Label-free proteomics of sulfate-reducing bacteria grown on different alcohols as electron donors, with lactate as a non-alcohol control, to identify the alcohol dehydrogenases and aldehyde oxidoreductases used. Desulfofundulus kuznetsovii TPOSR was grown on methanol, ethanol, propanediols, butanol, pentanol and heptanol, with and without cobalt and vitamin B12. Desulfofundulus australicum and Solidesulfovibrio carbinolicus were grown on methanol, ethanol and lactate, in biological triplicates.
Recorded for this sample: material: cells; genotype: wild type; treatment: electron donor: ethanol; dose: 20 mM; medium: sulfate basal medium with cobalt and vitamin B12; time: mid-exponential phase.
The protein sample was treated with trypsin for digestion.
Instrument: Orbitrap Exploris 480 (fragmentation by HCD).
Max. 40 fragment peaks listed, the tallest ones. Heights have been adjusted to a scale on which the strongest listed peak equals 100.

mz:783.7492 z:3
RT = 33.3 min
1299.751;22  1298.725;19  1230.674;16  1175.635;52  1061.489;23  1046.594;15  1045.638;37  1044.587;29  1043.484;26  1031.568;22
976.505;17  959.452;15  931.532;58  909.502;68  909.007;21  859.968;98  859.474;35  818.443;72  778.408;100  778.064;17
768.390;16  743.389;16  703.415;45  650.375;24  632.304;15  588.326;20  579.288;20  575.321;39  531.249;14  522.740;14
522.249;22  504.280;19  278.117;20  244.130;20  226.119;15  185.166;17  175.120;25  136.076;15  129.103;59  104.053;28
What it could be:
1) W(+31.99)ADKVGGDISIMLLDKASLER: fairly confident, 85%
Modifications: dioxidation on W1 | Molecular formula: C102H169N27O34S | Theoretical neutral mass: 2348.2046 Da | Mass error: +9.0 ppm | Bond coverage: 11 of 20 | From protein: Adenylyl-sulfate reductase subunit alpha (aprA, A0A4P6HRV0) | Residues whose order the peaks leave open: W1-K4, G6-S10, S18-E20
Annotation: 104.053 M immonium, 175.120 y1, 244.130 y4-NH3(2+), 504.280 y4, 522.249 b10-H2O(2+), 522.740 b10-NH3(2+), 531.249 b10(2+), 575.321 y5, 579.288 b11-NH3(2+), 588.326 y10(2+), 632.304 b5, 703.415 y6, 778.064 precursor-NH3(3+), 818.443 y7, 859.474 y16(2+), 909.007 y17(2+), 931.532 y8, 1043.484 b10-H2O, 1044.587 y9, 1061.489 b10, 1175.635 y10